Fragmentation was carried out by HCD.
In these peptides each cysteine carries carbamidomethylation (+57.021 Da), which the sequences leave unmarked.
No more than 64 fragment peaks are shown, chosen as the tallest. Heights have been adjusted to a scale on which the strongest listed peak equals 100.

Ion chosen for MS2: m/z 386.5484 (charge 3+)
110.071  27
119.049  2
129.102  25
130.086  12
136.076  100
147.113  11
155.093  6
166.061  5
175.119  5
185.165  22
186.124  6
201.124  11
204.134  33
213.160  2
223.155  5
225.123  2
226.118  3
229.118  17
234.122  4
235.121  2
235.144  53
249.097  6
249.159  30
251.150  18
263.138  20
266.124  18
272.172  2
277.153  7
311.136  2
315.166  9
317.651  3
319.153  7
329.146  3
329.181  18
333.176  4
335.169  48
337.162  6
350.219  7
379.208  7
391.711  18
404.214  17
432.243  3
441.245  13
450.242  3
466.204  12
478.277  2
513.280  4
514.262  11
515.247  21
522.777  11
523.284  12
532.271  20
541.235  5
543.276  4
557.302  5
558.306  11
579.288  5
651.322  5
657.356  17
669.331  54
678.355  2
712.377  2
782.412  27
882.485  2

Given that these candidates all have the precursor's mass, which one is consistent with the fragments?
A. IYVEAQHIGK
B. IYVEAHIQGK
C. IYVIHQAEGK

C. Per candidate, the matched b and y ions number 7 for A, 7 for B and 12 for C.

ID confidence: near certain
Assignments: 110.071 imm H, 129.102 y1-H2O, 130.086 y1-NH3, 136.076 imm Y, 147.113 y1, 185.165 int(VI-CO), 186.124 y2-H2O, 204.134 y2, 213.160 int(VI), 223.155 int(IH-CO), 235.144 int(YV-CO), 249.159 a2, 251.150 int(IH), 263.138 int(YV), 266.124 int(HQ), 277.153 b2, 311.136 int(QAE-H2O), 315.166 y3-H2O, 329.146 int(QAE), 333.176 y3, 335.169 y6²⁺, 337.162 int(HQA), 350.219 int(VIH), 379.208 int(IHQ), 391.711 y7²⁺, 404.214 y4, 432.243 y8-H2O²⁺, 441.245 y8²⁺, 450.242 int(IHQA), 466.204 int(HQAE), 478.277 int(VIHQ), 513.280 int(YVIH), 514.262 y5-H2O, 515.247 y5-NH3, 522.777 y9²⁺, 523.284 y9²⁺ iso1, 532.271 y5, 651.322 y6-H2O, 669.331 y6, 782.412 y7